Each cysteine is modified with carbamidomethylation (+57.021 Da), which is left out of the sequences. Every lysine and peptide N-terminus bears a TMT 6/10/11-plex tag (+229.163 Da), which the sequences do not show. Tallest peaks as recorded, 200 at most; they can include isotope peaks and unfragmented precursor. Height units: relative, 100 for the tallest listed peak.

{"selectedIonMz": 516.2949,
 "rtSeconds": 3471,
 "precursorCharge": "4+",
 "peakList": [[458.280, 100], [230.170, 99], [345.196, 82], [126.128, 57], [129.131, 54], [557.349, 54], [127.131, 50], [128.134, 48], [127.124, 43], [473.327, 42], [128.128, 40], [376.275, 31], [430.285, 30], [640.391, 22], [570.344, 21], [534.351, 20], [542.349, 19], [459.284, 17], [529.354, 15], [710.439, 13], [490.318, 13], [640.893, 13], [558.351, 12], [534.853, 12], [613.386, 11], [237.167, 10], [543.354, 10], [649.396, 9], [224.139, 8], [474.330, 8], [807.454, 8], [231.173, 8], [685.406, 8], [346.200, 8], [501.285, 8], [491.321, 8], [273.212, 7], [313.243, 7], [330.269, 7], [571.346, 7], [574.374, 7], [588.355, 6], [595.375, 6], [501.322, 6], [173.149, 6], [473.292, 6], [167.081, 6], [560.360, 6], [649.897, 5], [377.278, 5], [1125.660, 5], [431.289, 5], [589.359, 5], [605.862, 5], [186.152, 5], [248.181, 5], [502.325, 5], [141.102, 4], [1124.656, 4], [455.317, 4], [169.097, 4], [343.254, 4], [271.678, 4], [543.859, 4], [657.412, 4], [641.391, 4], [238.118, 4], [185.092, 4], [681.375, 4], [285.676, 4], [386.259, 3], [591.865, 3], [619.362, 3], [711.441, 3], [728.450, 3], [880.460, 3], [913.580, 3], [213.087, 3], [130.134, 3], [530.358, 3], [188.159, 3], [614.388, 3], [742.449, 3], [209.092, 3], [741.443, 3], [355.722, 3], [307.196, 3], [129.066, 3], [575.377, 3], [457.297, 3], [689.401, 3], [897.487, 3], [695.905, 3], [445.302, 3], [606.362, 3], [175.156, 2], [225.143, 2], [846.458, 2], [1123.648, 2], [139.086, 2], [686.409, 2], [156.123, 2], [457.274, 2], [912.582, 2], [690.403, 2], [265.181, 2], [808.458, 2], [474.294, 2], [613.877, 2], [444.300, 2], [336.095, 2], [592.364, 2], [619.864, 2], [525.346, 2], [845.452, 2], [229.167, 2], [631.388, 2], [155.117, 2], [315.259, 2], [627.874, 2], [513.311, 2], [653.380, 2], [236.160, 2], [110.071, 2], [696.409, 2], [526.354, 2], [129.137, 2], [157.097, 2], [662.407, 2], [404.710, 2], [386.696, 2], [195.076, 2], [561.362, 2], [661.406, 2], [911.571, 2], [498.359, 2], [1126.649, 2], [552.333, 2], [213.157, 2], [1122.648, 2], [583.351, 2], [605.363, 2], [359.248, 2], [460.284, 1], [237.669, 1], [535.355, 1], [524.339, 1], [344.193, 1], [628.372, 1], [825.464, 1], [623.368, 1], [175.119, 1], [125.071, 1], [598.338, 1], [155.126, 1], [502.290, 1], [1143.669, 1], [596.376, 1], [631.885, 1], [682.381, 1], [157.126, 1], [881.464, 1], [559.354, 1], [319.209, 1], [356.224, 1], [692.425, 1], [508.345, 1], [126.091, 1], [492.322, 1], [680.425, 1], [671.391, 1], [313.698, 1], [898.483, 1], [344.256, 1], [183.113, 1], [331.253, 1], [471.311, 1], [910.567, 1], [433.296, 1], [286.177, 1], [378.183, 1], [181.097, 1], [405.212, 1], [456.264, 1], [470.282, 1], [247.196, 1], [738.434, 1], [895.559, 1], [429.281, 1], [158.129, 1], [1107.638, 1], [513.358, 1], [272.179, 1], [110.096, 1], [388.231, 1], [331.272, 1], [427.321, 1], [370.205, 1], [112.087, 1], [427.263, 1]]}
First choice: DLVQPDKPAS[+79.9663]PK - almost certain
Modified residues: phosphorylation on S10
Calculated mass: 2061.1480 Da
Precursor error: +1.2 ppm
Matched intensity: 76%
Protein: Zinc finger CCCH domain-containing protein 14 (ZC3H14, Q6PJT7)
Observed mass: 2061.150 Da
Explained peaks:
ion	m/z
b2	458.280
tag ion	230.170
b1	345.196
reporter ion	126.128
reporter ion	129.131
b3	557.349
reporter ion	127.131
reporter ion	128.134
reporter ion	127.124
y2	473.327
reporter ion	128.128
y1	376.275
a2	430.285
y8-H3PO4++	640.391
int(PDK)	570.344
y6-H3PO4++	534.351
y3-H3PO4	542.349
b2 M+1	459.284
a3	529.354
y5-H3PO4	710.439
y8-H3PO4++ M+1	640.893
b3 M+1	558.351
y6-H3PO4++ M+1	534.853
y4-H3PO4	613.386
y2++	237.167
y3-H3PO4 M+1	543.354
y2 M+1	474.330
tag ion M+1	231.173
b4	685.406
b1 M+1	346.200
int(PDK) M+1	571.346
int(DK)	473.292
y1 M+1	377.278
a2 M+1	431.289
int(PA-CO)	141.102
y2-H2O	455.317
int(PA)	169.097
y3-H3PO4++	271.678
a4	657.412
y8-H3PO4++ M+2	641.391
int(PD-CO)	185.092
y7-H3PO4++	591.865
b7-NH3++	619.362
y5-H3PO4 M+1	711.441
b6-NH3	880.460
int(PD)	213.087
reporter ion	130.134
a3 M+1	530.358
y4-H3PO4 M+1	614.388
y5-H3PO4++	355.722
y4-H3PO4++	307.196
b6	897.487
b4 M+1	686.409
int(DK) M+1	474.294
int(PAS[+79.9663])	336.095
y7-H3PO4++ M+1	592.364
b7-NH3++ M+1	619.864
b7++	627.874
int(KPA)	526.354
reporter ion	129.137
y5++	404.710
y1-NH3	359.248
b2 M+2	460.284
y2++ M+1	237.669
y6-H3PO4++ M+2	535.355
b7++ M+1	628.372
b6-NH3 M+1	881.464
b3 M+2	559.354
y5-H3PO4++ M+1	356.224
b6 M+1	898.483
y5++ M+1	405.212
int(PDKPA)	738.434
y3-H3PO4++ M+1	272.179

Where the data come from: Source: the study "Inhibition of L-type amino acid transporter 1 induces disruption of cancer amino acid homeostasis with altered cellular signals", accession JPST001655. The biological source of the sample is Homo sapiens. Sample details: material: biliary tract cancer cells; strain: KKU-100; time: 15 min; extract: Fe(III)-IMAC phosphopeptide enrichment. The digest was prepared with trypsin. The mass spectrometer used for acquisition was Q Exactive.